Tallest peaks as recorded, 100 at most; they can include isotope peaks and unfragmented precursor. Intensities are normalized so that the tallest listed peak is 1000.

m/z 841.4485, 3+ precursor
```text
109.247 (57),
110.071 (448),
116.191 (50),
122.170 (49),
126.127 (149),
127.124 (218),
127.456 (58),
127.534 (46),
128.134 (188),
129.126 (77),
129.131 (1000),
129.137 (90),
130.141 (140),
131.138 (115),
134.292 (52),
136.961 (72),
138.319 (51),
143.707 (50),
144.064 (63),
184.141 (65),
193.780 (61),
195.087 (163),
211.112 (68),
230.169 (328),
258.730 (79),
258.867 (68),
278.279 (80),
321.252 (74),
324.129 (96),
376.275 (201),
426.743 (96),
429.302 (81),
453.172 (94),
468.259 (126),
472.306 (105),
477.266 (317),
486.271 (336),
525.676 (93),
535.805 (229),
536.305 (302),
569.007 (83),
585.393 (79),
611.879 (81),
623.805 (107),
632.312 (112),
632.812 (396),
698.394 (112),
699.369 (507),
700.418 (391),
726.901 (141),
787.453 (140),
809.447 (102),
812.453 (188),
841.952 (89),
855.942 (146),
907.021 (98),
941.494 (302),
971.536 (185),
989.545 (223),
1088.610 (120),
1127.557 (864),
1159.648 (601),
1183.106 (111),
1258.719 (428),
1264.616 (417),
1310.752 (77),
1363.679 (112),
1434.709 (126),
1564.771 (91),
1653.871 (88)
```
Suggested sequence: K[TMT6plex]NLDSTTVAVHGEEIYC[Carbamidomethyl]K[TMT6plex], probable, 95%
Chemical formula: C104[13C]8H182N26[15N]2O35S | Explained intensity: 79% | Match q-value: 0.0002 | Protein: Cysteine and glycine-rich protein 1 (CSRP1, A0ABI7W8H2) | Species: Felis catus | Observed mass: 2521.324 Da | Order not shown by the fragments: K1-N2
Peak annotations: [(110.07, "imm. H"), (126.13, "tag reporter"), (127.12, "tag reporter"), (128.13, "tag reporter"), (129.13, "tag reporter"), (129.13, "tag reporter"), (129.14, "tag reporter"), (130.14, "tag reporter"), (131.14, "tag reporter"), (195.09, "int(HG)"), (230.17, "cleaved tag"), (324.13, "int(HGE)"), (376.28, "y1"), (453.17, "int(HGEE)"), (472.31, "b2"), (486.27, "b7-H2O^2+"), (535.81, "b8-H2O^2+"), (536.31, "y2"), (585.39, "b3"), (623.81, "y8-H2O^2+"), (632.81, "y8^2+"), (698.39, "b11^2+"), (699.37, "y3"), (700.42, "b4"), (726.90, "b12^2+"), (787.45, "b5"), (812.45, "y4"), (855.94, "b14^2+"), (941.49, "y5"), (971.54, "b7-H2O"), (989.55, "b7"), (1088.61, "b8"), (1127.56, "y7"), (1159.65, "b9"), (1258.72, "b10"), (1264.62, "y8"), (1363.68, "y9"), (1434.71, "y10")]

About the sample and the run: The material is from Felis catus. The sample: material: kidney cortex. The peptides come from proteins digested with trypsin. MS used: Orbitrap Fusion Lumos.